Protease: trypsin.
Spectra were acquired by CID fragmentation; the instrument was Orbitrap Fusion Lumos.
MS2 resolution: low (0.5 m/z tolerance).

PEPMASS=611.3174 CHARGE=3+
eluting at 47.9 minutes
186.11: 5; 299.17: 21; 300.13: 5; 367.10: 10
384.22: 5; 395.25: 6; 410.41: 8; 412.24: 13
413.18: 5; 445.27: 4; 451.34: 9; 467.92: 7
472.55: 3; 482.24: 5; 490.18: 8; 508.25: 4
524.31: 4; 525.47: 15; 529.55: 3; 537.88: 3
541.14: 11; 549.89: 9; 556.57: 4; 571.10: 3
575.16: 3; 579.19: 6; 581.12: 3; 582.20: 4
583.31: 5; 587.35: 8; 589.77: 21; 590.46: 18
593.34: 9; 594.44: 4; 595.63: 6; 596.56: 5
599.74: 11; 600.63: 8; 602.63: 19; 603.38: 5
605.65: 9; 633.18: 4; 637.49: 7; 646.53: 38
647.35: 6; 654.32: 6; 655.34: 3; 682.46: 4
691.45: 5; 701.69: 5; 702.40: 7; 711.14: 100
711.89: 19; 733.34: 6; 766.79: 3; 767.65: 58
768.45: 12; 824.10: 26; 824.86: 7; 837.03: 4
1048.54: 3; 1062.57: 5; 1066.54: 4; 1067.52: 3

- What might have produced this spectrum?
  ANLIELEDDSHSGK(tmtpro), probability 0.99

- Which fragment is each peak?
  186.11 b2 | 299.17 b3 | 367.10 y4++ | 395.25 b4-NH3 | 412.24 b4 | 413.18 b4 M+1 | 451.34 y1 | 490.18 y2-H2O | 508.25 y2 | 524.31 b5-NH3 | 525.47 y7++ | 541.14 b5 | 549.89 y12+++ | 589.77 y8++ | 605.65 p-H2O+++ | 646.53 y9++ | 691.45 b13++ | 711.14 y10++ | 767.65 y11++ | 824.10 y12++